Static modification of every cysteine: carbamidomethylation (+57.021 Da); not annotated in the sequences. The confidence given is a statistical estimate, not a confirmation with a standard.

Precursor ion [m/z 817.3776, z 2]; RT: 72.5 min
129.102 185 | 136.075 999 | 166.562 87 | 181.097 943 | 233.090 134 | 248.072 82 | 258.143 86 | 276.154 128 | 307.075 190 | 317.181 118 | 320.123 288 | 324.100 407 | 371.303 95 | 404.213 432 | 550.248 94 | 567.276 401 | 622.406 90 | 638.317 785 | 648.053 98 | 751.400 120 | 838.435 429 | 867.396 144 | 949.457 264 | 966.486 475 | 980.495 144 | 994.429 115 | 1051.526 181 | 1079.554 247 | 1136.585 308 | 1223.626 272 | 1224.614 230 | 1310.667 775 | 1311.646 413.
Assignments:
- 276.154: y2
- 404.213: y4
- 567.276: y5
- 638.317: y6
- 751.400: y7
- 838.435: y8
- 966.486: y9
- 1079.554: y10
- 1136.585: y11
- 1223.626: y12
- 1310.667: y13
- 324.100: b2
- 129.102: y1-H2O
- 258.143: y2-H2O
- 550.248: y5-NH3
- 949.457: y9-NH3
- 136.075: Y immonium
Leading candidate: YCSSGLQSIAYGAEK, 0.99
Formula: C70H108N18O25S
Calculated mass: 1632.7454 Da
Error: -2.9 ppm
Intensity explained: 66%
From protein: acetyl-CoA C-acyltransferase (BATR1942_14335, A0ABM5M0X5)
Location: 89-103
Observed mass: 1632.741 Da

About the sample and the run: The sample was obtained from Bacillus atrophaeus ATCC 9372. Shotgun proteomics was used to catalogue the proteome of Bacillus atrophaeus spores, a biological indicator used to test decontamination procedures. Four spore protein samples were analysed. Sample conditions: strain: ATCC 9372; material: spores; extract: SDS-PAGE single band, trypsin digest. Proteolysis: trypsin. Measured on Q Exactive HF.